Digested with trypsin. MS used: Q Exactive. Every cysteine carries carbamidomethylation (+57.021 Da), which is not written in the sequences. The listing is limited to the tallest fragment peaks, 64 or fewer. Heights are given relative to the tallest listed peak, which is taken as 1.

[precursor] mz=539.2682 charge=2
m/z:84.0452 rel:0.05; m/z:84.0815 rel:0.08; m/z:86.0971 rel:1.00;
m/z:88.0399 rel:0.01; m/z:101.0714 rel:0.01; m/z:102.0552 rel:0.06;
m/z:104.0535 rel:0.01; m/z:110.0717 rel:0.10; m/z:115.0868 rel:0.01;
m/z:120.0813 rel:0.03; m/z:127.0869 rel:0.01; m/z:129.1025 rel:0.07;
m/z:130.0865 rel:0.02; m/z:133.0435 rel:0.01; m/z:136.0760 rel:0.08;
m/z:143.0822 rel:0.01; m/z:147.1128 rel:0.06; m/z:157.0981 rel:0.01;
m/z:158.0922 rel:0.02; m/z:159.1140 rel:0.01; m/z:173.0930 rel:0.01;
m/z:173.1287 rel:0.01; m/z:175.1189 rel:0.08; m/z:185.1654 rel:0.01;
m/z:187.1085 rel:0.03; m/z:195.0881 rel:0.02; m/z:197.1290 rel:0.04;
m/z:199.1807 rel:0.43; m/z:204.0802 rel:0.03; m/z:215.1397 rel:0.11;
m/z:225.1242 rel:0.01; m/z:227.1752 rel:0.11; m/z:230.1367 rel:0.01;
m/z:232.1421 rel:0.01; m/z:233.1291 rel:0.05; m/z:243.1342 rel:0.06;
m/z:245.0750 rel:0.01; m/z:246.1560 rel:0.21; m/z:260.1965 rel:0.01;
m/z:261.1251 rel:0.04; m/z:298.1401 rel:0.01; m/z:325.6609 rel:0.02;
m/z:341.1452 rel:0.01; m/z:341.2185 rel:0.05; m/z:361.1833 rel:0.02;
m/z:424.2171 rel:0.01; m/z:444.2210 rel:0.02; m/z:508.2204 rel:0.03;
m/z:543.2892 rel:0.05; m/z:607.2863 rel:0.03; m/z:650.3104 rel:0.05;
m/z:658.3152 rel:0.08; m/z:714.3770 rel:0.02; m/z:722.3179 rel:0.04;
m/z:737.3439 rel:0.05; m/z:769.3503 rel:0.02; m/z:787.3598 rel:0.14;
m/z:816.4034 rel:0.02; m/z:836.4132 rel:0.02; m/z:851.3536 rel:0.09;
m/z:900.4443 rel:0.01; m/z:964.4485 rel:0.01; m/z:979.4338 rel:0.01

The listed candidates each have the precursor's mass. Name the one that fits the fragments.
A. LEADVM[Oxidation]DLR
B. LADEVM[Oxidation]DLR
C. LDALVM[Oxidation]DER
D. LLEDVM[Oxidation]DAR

Option D.

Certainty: 99%
Assignments: E-H2O immonium 84.0452; L/I immonium 86.0971; D immonium 88.0399; E immonium 102.0552; M immonium 104.0535; y1-NH3 158.0922; y1 175.1189; a2 199.1807; b2 227.1752; internal ED 245.0750; y2 246.1560; y3 361.1833; y4-CH4SO 444.2210; y4 508.2204; y5-CH4SO 543.2892; y5 607.2863; y6-CH4SO 658.3152; y6 722.3179; y7-CH4SO 787.3598; y7 851.3536; y8-CH4SO 900.4443; y8 964.4485
Further peaks fit a co-eluting peptide: ELVSPENYK/2 at m/z 539.78, with y1 147.1128; b2 243.1342; y3 424.2171; y5 650.3104; y6 737.3439; y7 836.4132